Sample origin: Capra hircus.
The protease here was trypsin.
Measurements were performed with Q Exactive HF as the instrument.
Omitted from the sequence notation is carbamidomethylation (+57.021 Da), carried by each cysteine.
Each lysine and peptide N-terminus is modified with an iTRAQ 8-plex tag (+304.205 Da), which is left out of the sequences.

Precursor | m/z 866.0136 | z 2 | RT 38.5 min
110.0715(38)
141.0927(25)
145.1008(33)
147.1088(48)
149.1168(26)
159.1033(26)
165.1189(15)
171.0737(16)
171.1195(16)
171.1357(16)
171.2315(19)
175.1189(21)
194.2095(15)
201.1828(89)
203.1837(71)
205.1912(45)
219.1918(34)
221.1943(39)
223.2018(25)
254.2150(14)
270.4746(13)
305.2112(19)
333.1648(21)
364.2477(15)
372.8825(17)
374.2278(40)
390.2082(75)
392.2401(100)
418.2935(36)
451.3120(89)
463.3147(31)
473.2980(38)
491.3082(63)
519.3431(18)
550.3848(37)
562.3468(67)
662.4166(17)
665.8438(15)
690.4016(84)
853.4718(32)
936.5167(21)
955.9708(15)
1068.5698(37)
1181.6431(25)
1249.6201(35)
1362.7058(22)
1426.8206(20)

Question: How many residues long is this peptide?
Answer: The peptide is 11 residues long.

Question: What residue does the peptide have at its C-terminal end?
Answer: K, that is, lysine.

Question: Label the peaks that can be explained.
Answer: 451.3120 y1 +K, 550.3848 y2 +V, 392.2401 b1 +S, 491.3082 b2 +V, 562.3468 b3 +A, 690.4016 b4 +Q, 853.4718 b5 +Y, 1068.5698 b8 +TGG, 1181.6431 b9 +I, 473.2980 b2-H2O, 936.5167 b6-H2O, 364.2477 a1, 463.3147 a2, 305.2112 whole tag

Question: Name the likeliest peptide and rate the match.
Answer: SVAQYTGGIVK
Posterior probability: 0.99